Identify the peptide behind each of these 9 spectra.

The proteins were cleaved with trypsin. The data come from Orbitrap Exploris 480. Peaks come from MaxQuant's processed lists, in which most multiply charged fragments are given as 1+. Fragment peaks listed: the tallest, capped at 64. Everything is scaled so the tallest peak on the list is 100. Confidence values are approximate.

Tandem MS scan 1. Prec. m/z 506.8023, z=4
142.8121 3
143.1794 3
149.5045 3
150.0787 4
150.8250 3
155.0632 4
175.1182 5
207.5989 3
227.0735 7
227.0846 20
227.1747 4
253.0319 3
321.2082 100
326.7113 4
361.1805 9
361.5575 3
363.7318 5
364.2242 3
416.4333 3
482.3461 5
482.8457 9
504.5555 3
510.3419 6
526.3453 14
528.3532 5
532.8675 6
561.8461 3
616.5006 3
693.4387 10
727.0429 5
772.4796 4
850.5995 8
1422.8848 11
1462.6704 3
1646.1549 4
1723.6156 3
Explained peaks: y1 = 175.12, y3 = 361.18, b2 = 850.60, b3^2 = 482.35, b4^2 = 532.87
Candidate: (+304.21)-IK(+304.21)ITLDELEGER
Confidence in the match: probable, 90%
Measured neutral mass: 2023.180 Da

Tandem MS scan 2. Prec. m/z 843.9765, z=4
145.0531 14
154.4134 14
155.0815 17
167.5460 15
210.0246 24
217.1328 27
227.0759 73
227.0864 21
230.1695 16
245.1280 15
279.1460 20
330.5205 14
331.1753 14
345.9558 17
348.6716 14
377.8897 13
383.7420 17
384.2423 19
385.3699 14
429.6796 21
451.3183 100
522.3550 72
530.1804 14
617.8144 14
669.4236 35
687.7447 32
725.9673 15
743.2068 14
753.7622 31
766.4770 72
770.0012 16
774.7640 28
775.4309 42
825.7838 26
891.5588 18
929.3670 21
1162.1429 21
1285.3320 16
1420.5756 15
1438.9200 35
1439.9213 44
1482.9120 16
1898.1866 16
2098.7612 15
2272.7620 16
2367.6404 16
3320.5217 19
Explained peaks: y1 = 451.32, y2 = 522.36, y3 = 669.42, y4 = 766.48, y4^2 = 383.74, b5 = 1438.92, b8^2 = 891.56, b5 iso1 = 1439.92
Candidate: (+304.21)-GK(+304.21)K(+304.21)PDVIMYGGM(+15.99)DATGGPFAK(+304.21)
Confidence in the match: probable, 85%
Other contenders: (+304.21)-GK(+304.21)K(+304.21)PDVIM(+15.99)YGGMDATGGPFAK(+304.21), unlikely, 5%
The fragments leave the site open.
Measured neutral mass: 3371.877 Da

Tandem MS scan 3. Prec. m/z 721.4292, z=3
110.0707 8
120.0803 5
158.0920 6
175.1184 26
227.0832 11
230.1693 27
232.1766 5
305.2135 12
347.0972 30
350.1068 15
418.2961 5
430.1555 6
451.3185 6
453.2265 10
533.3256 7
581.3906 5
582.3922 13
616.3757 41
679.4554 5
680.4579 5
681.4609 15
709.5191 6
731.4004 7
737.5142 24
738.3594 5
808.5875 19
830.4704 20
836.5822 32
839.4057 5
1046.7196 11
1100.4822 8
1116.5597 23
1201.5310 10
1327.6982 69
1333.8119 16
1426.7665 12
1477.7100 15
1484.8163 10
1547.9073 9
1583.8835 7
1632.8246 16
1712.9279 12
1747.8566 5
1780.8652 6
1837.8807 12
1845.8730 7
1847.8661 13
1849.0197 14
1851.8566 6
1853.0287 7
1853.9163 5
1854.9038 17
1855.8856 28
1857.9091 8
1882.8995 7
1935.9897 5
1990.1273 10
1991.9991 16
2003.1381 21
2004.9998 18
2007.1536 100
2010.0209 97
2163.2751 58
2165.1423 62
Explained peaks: y1 = 175.12, y6 = 616.38, y7 = 731.40, y8 = 830.47, y11 = 1116.56, b1 = 737.51, b2 = 836.58, b4 = 1046.72, y1-NH3 = 158.09, a1 = 709.52, a2 = 808.59, intact tag = 305.21
Candidate: (+304.21)-K(+304.21)VPIGNDVDASVLAR
Confidence in the match: confident, 99%
Measured neutral mass: 2161.266 Da

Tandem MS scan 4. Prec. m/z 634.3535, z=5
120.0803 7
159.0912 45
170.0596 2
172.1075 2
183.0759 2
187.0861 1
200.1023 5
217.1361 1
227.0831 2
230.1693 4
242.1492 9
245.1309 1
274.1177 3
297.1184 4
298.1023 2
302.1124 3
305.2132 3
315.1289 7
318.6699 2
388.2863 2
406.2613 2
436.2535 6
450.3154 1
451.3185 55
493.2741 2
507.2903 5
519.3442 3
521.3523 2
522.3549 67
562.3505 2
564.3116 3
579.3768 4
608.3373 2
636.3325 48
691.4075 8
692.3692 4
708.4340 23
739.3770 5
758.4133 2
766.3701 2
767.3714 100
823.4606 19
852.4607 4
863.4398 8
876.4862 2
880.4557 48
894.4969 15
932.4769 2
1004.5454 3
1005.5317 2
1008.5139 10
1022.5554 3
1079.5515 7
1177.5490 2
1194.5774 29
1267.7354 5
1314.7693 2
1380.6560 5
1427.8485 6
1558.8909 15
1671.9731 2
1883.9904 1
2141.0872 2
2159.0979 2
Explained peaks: y1 = 451.32, y2 = 579.38, b1 = 436.25, b2 = 493.27, b3 = 564.31, b4 = 692.37, b7 = 1005.53, b17 = 2159.10, y2-NH3 = 562.35, b17-H2O = 2141.09, immonium F = 120.08, intact tag = 305.21
Candidate: (+304.21)-MGAQVVDDNLRPLTEQSFVAIQK(+304.21)
Confidence in the match: probable, 90%
Measured neutral mass: 3166.731 Da

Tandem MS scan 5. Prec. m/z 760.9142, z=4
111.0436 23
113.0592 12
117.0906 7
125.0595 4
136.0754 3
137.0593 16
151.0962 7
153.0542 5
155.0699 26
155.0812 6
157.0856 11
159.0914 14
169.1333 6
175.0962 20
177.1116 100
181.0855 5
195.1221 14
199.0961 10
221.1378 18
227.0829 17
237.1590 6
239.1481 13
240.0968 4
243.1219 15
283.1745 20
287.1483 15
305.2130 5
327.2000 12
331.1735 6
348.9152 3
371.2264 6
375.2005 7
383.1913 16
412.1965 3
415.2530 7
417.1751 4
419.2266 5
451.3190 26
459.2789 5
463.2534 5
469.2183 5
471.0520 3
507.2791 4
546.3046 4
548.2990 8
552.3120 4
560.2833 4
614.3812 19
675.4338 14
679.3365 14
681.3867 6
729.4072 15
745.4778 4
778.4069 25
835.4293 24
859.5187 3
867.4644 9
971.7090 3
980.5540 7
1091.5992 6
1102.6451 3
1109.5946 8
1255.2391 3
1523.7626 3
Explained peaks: y1 = 451.32, y2 = 614.38, y3 = 729.41, b2 = 548.30, b3 = 679.34, b4 = 778.41, b5 = 835.43, internal VAVT = 371.23, internal PVAD = 383.19, internal PWQ = 412.20, internal VTTL = 415.25, internal GPWQ = 469.22, immonium Y = 136.08, immonium W = 159.09, intact tag = 305.21
Candidate: (+304.21)-DQMVGPWQVPVADVAVTTLDYK(+304.21)
Confidence in the match: probable, 90%
Measured neutral mass: 3039.628 Da

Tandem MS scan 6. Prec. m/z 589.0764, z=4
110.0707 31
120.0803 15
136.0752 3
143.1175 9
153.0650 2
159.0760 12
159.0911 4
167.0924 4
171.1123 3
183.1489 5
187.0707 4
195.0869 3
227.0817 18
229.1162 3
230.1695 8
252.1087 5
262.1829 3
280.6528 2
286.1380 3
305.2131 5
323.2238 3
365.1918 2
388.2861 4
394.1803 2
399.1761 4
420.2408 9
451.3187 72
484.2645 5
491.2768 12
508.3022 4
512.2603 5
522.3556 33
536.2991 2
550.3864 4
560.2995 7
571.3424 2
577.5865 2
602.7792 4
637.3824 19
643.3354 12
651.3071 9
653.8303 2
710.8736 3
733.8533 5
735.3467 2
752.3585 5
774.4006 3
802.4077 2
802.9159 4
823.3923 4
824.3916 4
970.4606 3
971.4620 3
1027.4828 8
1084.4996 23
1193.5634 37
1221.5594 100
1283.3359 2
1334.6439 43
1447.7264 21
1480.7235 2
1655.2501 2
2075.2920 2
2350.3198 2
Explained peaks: y1 = 451.32, y2 = 522.36, y3 = 637.38, y16^4 = 484.26, b1 = 420.24, b2 = 491.28, b3 = 651.31, b4 = 752.36, b5 = 823.39, b6 = 970.46, b7 = 1027.48, b8 = 1084.50, b9 = 1221.56, b10 = 1334.64, b11 = 1447.73, b13^2 = 802.41, a9 = 1193.56, internal GL-CO = 143.12, internal DA-CO = 159.08, internal GH-CO = 167.09, internal GL = 171.11, internal DA = 187.07, internal GH = 195.09, internal LD = 229.12, internal GGH = 252.11, internal GLD = 286.14, internal GGHI = 365.19, internal FGGH = 399.18, immonium H = 110.07, immonium F = 120.08, intact tag = 305.21, b5 iso1 = 824.39, b6 iso1 = 971.46
Candidate: (+304.21)-DAC(+57.02)TAFGGHIIVGLDAK(+304.21)
Confidence in the match: confident, 99%
Measured neutral mass: 2352.276 Da

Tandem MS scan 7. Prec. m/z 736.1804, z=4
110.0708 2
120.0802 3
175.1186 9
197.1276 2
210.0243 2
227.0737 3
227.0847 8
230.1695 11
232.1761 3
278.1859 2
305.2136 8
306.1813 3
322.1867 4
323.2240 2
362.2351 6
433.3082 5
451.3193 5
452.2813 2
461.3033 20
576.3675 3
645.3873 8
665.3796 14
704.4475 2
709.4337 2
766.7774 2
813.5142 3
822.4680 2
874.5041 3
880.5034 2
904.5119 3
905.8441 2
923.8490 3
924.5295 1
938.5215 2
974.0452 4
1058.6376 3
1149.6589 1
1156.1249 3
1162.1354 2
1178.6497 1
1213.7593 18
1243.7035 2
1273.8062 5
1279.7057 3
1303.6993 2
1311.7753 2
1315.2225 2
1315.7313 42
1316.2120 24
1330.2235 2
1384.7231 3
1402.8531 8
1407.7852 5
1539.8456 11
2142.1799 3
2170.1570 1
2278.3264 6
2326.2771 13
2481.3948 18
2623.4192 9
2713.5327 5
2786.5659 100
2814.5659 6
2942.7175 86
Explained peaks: y1 = 175.12, y2 = 322.19, y5 = 665.38, y10 = 1539.85, y16 = 2481.39, b1 = 362.24, b2 = 461.30, b4 = 645.39, b7 = 1273.81, b8 = 1402.85, a2 = 433.31, internal PSPVK(+304.21) = 813.51, immonium F = 120.08, intact tag = 305.21
Candidate: (+304.21)-GVPSPVK(+304.21)EPEK(+304.21)TDMVIFR
Confidence in the match: probable, 90%
Measured neutral mass: 2940.692 Da

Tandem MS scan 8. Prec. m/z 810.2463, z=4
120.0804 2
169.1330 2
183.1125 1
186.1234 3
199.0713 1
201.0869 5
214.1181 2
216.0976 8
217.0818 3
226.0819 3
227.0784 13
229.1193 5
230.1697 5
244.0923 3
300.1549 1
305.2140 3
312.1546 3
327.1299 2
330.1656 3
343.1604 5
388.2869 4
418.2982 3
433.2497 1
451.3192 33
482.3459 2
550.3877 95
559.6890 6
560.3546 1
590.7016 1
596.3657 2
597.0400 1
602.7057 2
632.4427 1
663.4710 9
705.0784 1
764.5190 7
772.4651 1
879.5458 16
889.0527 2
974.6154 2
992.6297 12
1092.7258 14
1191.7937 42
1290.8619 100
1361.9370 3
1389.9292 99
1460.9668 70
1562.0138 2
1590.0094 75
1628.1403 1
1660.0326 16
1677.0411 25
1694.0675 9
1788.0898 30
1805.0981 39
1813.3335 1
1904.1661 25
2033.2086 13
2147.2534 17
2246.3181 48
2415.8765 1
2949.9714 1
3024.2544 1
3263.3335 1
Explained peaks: y1 = 451.32, y2 = 550.39, y3 = 663.47, y4 = 764.52, y5 = 879.55, y6 = 992.63, b1 = 418.30, b3^2 = 482.35, b4 = 1092.73, b5 = 1191.79, b6 = 1290.86, b7 = 1389.93, b8 = 1460.97, b9 = 1590.01, b10 = 1677.04, b11 = 1805.10, b12 = 1904.17, b13 = 2033.21, b14 = 2147.25, b15 = 2246.32, y6-H2O = 974.62, a7 = 1361.94, a9 = 1562.01, internal NV-CO = 186.12, internal ES-H2O = 199.07, internal AE = 201.09, internal NV = 214.12, internal SQ = 216.10, internal ES = 217.08, internal EN-H2O = 226.08, internal EV = 229.12, internal EN = 244.09, internal VAE = 300.15, internal IDT-H2O = 312.15, internal IDT = 330.17, internal VEN = 343.16, intact tag = 305.21
Candidate: (+304.21)-IK(+304.21)IEVVVAESQVENVIDTIVK(+304.21)
Confidence in the match: confident, 99%
Measured neutral mass: 3236.956 Da

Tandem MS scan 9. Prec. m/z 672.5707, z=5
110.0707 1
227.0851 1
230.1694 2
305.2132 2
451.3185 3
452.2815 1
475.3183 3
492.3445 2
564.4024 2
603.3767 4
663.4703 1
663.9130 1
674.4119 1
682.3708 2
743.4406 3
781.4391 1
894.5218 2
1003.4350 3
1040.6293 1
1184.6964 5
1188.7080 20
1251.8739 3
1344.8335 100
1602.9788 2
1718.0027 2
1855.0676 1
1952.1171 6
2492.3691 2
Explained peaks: y7 = 743.44, y12 = 1602.98, y13 = 1718.00, y14 = 1855.07, y15 = 1952.12, b2 = 475.32, b3 = 603.38, b4 = 674.41, y20-CH4SO = 2492.37, immonium H = 110.07, intact tag = 305.21
Candidate: (+304.21)-LGQAETENLM(+15.99)PHDLINSK(+304.21)PISSAIR
Confidence in the match: probable, 90%
Measured neutral mass: 3357.817 Da